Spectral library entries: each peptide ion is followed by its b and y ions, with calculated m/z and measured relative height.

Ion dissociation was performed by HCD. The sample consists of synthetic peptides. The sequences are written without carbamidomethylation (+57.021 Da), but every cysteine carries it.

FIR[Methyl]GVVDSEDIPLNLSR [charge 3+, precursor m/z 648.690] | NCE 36
<175.119, 5> y(1)
<261.160, 1> b(2)
<262.151, 2> y(2)
<350.211, 17> y(6)^2
<375.235, 4> y(3)
<401.235, 1> b(7)^2
<431.277, 2> b(3)
<444.751, 1> b(8)^2
<489.278, 20> y(4)
<566.785, 1> b(10)^2
<587.366, 5> b(5)
<602.362, 15> y(5)
<686.435, 11> b(6)
<699.415, 100> y(6)
<801.462, 21> b(7)
<812.499, 6> y(7)
<888.494, 5> b(8)
<927.526, 7> y(8)
<1017.536, 4> b(9)
<1132.563, 59> b(10)
<1245.647, 3> b(11)

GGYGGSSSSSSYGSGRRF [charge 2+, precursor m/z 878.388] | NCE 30
<278.114, 15> b(3)
<322.187, 22> y(2)
<335.135, 19> b(4)
<392.156, 11> b(5)
<479.188, 11> b(6)
<508.749, 7> y(9)^2
<552.265, 19> y(10)^2
<595.781, 22> y(11)^2
<639.297, 26> y(12)^2
<679.363, 7> y(6)
<682.813, 19> y(13)^2
<711.324, 15> y(14)^2
<739.835, 44> y(15)^2
<795.848, 100> b(17)^2
<821.366, 30> y(16)^2
<849.877, 7> y(17)^2
<929.459, 7> y(8)
<1016.491, 7> y(9)
<1434.588, 7> b(16)

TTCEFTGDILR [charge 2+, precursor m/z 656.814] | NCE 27
<203.103, 33> b(2)
<288.203, 7> y(2)
<363.133, 6> b(3)
<401.287, 14> y(3)
<411.229, 2> y(7)^2
<492.176, 14> b(4)
<516.314, 6> y(4)
<555.766, 62> y(9)^2
<573.336, 53> y(5)
<606.290, 10> y(10)^2
<639.244, 3> b(5)
<674.383, 80> y(6)
<821.452, 100> y(7)
<950.494, 64> y(8)
<1110.525, 76> y(9)
<1211.573, 2> y(10)

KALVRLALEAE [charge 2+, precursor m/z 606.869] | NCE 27
<148.060, 29> y(1)
<200.139, 9> b(2)
<219.098, 41> y(2)
<313.223, 6> b(3)
<348.140, 9> y(3)
<376.761, 4> b(7)^2
<412.292, 6> b(4)
<433.303, 13> b(8)^2
<461.224, 8> y(4)
<497.824, 79> b(9)^2
<532.261, 2> y(5)
<533.343, 100> b(10)^2
<568.393, 5> b(5)
<681.477, 5> b(6)
<752.514, 18> b(7)
<801.446, 12> y(7)
<865.598, 23> b(8)
<900.515, 15> y(8)
<994.641, 33> b(9)
<1013.599, 34> y(9)
<1065.678, 14> b(10)
<1084.636, 43> y(10)

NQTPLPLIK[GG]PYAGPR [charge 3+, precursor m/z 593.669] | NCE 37
<175.119, 3> y(1)
<243.109, 22> b(2)
<272.172, 1> y(2)
<329.193, 5> y(3)
<330.677, 6> y(6)^2
<344.156, 8> b(3)
<400.230, 10> y(4)
<441.209, 1> b(4)
<451.746, 5> y(7)^2
<508.288, 3> y(8)^2
<554.293, 3> b(5)
<563.294, 10> y(5)
<613.356, 13> y(10)^2
<660.346, 100> y(6)
<764.430, 1> b(7)
<902.484, 21> y(7)
<1015.568, 14> y(8)
<1128.652, 4> y(9)
<1225.705, 15> y(10)

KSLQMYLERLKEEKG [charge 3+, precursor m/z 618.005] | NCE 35
<204.134, 100> y(2)
<216.134, 26> b(2)
<329.218, 11> b(3)
<333.177, 42> y(3)
<430.253, 5> y(7)^2
<457.277, 5> b(4)
<462.219, 26> y(4)
<551.317, 5> y(9)^2
<575.308, 11> b(9)^2
<588.317, 11> b(5)
<590.314, 16> y(5)
<632.848, 21> y(10)^2
<695.897, 16> b(11)^2
<698.369, 42> y(11)^2
<703.398, 11> y(6)
<760.419, 21> b(12)^2
<762.398, 37> y(12)^2
<818.940, 42> y(13)^2
<824.940, 53> b(13)^2
<859.500, 16> y(7)
<862.456, 84> y(14)^2
<988.542, 26> y(8)
<1101.626, 32> y(9)
<1262.693, 21> b(10)
<1264.690, 37> y(10)
<1395.730, 26> y(11)

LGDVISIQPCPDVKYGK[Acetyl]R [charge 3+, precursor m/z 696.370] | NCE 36
<171.113, 12> b(2)
<175.119, 9> y(1)
<286.140, 100> b(3)
<345.224, 2> y(2)
<385.208, 20> b(4)
<396.740, 4> y(6)^2
<402.246, 14> y(3)
<498.292, 2> b(5)
<502.780, 20> y(8)^2
<565.309, 27> y(4)
<582.795, 13> y(9)^2
<585.324, 3> b(6)
<631.322, 26> y(10)^2
<693.404, 25> y(5)
<792.473, 38> y(6)
<795.409, 2> y(13)^2
<907.500, 6> y(7)
<987.509, 5> y(17)^2
<1004.552, 70> y(8)
<1164.583, 13> y(9)
<1261.636, 85> y(10)
<1389.694, 2> y(11)
<1589.810, 1> y(13)

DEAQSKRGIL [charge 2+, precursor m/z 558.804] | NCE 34
<132.102, 7> y(1)
<245.077, 100> b(2)
<245.186, 2> y(2)
<316.114, 26> b(3)
<337.221, 3> y(6)^2
<401.251, 12> y(7)^2
<408.204, 4> b(7)^2
<436.715, 4> b(8)^2
<436.769, 70> y(8)^2
<444.173, 4> b(4)
<458.309, 14> y(4)
<493.257, 12> b(9)^2
<501.291, 27> y(9)^2
<531.205, 2> b(5)
<586.404, 20> y(5)
<673.436, 83> y(6)
<801.494, 47> y(7)
<815.401, 3> b(7)
<872.531, 47> y(8)
<985.506, 2> b(9)